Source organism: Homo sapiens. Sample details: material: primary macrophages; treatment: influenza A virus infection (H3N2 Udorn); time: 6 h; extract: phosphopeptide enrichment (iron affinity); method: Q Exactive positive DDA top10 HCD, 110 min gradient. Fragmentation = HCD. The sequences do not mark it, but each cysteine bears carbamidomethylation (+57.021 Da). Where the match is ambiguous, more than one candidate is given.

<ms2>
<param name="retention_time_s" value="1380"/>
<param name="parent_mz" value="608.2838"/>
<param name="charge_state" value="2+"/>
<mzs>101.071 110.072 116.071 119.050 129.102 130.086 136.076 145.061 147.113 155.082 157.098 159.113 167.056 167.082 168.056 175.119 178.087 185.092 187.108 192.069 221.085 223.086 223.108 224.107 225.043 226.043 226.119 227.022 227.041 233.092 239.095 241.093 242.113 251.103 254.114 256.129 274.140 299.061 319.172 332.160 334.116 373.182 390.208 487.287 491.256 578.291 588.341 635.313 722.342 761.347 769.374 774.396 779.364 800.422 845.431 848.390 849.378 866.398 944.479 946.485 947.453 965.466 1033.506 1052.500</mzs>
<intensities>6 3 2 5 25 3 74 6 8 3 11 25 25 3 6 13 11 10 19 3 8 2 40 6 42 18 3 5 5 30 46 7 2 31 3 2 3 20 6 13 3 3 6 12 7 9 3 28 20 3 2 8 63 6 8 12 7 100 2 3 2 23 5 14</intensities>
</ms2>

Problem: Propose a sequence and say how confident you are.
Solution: YSVSGSGSTAGSR [99%]

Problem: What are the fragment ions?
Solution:
immonium Y: 136.076
internal SG: 145.061
internal SV-CO: 159.113
y1+: 175.119
internal SV: 187.108
a2+: 223.108
b2-H2O+: 233.092
b2+: 251.103
internal SVS-H2O: 256.129
internal SVS: 274.140
y3+: 319.172
b3-H2O+: 332.160
y4-NH3+: 373.182
y4+: 390.208
y5+: 491.256
y6+: 578.291
y7+: 635.313
y8+: 722.342
y9-H2O+: 761.347
y9+: 779.364
y10-H2O+: 848.390
y10-NH3+: 849.378
y10+: 866.398
y11-H2O+: 947.453
y11+: 965.466
y12+: 1052.500

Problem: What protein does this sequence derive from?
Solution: Plectin (PLEC, Q15149), residues 4615 to 4627.

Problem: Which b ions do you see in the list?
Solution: b2.

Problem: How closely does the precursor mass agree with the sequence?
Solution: Taking 608.2836 as the calculated m/z, the error equals +0.2 ppm.